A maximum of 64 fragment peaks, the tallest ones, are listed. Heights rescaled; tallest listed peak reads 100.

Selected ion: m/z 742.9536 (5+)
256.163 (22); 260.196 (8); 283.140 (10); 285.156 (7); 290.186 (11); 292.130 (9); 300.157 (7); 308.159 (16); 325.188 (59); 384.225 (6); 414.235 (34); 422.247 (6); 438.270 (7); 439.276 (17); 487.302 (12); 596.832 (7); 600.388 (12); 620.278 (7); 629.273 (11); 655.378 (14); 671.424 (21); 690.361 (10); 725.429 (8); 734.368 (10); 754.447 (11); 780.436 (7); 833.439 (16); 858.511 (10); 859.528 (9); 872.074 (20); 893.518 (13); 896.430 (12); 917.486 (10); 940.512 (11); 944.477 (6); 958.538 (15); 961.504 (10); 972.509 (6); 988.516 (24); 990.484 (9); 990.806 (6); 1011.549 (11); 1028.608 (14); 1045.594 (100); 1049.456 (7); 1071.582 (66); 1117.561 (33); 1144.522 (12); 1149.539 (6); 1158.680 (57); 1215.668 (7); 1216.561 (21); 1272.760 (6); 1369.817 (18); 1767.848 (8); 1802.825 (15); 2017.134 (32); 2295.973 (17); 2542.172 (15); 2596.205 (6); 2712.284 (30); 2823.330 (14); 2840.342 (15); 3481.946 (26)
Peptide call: LADDVDLEQVANETHGHVGADLAALC[+57.0215]SEAALQAIR, carrying a calcium ion in place of two protons (+37.947 Da) at an undetermined site, low
Observed mass: 3709.732 Da
Peak annotations:
b3: 300.157
y4: 487.302
y5: 600.388
b6: 629.273
y6: 671.424
y7-NH3: 725.429
y9-H2O: 940.512
y9: 958.538
y28+++: 990.484
y17: 1767.848
y24: 2542.172
y25-NH3: 2596.205
y26: 2712.284
y27-NH3: 2823.330
y27: 2840.342

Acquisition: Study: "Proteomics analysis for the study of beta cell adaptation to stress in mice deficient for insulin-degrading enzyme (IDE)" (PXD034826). The sample was obtained from Mus musculus. Sample conditions: strain: NOD; material: pancreatic islets. Protein cleavage by trypsin. Instrument: timsTOF. Processing: isotope clusters collapsed and converted to charge 1; other peaks left as measured.